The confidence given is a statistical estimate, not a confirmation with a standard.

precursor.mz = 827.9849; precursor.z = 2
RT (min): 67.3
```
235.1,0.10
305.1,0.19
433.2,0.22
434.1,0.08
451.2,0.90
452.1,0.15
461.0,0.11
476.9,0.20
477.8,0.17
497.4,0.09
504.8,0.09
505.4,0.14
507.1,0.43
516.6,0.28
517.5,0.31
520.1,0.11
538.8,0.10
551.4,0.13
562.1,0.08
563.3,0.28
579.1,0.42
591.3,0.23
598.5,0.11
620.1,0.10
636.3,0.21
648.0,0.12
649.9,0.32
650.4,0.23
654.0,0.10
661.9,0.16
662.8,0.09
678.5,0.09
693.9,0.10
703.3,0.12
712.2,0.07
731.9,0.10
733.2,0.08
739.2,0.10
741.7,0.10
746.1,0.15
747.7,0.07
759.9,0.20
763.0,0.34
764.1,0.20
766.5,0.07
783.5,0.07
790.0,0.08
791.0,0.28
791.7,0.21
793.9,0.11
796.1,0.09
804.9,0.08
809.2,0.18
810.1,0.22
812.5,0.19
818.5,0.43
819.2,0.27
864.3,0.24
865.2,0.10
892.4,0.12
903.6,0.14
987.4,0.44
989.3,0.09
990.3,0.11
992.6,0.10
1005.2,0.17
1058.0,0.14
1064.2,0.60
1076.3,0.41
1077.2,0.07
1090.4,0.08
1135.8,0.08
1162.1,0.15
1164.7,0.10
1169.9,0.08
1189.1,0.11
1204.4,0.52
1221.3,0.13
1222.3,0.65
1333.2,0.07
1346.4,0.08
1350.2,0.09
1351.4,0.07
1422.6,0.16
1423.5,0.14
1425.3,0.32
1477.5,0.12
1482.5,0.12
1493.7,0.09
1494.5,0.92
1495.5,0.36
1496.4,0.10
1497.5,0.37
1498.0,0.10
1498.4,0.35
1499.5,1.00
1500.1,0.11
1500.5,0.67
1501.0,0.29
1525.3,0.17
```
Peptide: [TMTpro]-QSAAETIAQK[TMTpro]
Probability: 99%
Also possible: none in contention
Modifications: a TMTpro tag on the N-terminus and a TMTpro tag on K10; Chemical formula: C59[13C]14H125N15[15N]4O23; Precursor error: +0.3 ppm; Matched intensity: 30%; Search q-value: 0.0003; Precursor neutral mass: 1653.955 Da
Labelled peaks:
y1 451.2
y1 M+1 452.1
b2 520.1
y2-17 562.1
y2 579.1
b3 591.3
y3 650.4
b4 661.9
b4 M+1 662.8
y4-17 746.1
b5 791.0
p-18^2 818.5
y5 864.3
y5 M+1 865.2
b6 892.4
b7 1005.2
y7 1064.2
b8 1076.3
b8 M+1 1077.2
b9 1204.4
y9 1222.3

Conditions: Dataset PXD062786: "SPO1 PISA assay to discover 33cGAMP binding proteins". The specimen is from Bacillus phage SPO1. Sample details: material: phage-infected cell lysate; extract: soluble protein after heat treatment (PISA); multiplexed conditions: buffer control, 3′3′-cGAMP 200 µM, 3′3′-cGG 200 µM; heat gradient 48–58 °C. The digest was prepared with trypsin. Mass spectrometer: Orbitrap Eclipse. Fragmentation method: CID. Fragment masses are of low resolution, good to about 0.5 m/z.